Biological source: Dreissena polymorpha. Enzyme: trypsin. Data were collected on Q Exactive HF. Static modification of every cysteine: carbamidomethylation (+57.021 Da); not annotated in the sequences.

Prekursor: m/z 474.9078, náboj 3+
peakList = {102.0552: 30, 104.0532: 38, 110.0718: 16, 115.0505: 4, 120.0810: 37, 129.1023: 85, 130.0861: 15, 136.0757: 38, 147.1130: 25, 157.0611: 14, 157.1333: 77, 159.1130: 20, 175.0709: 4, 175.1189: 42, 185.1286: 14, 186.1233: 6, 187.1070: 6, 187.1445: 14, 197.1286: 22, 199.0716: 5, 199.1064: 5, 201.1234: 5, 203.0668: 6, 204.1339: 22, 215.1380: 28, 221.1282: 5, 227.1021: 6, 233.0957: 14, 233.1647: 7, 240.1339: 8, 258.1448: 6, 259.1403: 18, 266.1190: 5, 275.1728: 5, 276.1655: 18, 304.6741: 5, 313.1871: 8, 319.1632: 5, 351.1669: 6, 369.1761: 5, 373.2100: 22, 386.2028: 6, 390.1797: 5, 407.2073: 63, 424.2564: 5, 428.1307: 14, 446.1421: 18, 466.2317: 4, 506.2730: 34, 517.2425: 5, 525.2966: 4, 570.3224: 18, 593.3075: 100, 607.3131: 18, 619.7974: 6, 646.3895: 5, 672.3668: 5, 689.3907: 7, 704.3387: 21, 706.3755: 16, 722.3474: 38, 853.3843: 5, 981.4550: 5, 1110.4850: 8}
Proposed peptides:
1) AIKEQMESVMTR [0.99]
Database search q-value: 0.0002
From protein: C-type lectin domain-containing protein (DPMN_100969, A0A9D4R7X0)
Measured neutral mass: 1421.702 Da
Order taken from the database: A1-I2
Fragment assignments:
175.12 → y1+ +R
276.17 → y2+ +T
407.21 → y3+ +M
506.27 → y4+ +V
593.31 → y5+ +S
722.35 → y6+ +E
853.38 → y7+ +M
981.46 → y8+ +Q
1110.49 → y9+ +E
619.80 → y10++ +K
185.13 → b2+ +AI
570.32 → b5+ +KEQ
259.14 → y2-NH3+
390.18 → y3-NH3+
704.34 → y6-H2O+
424.26 → b4-H2O+
157.13 → a2+
159.11 → int SV-CO
187.11 → int SV
233.10 → int MT
240.13 → int KE-H2O
258.14 → int KE
386.20 → int KEQ
517.24 → int KEQM
102.06 → immonium E
104.05 → immonium M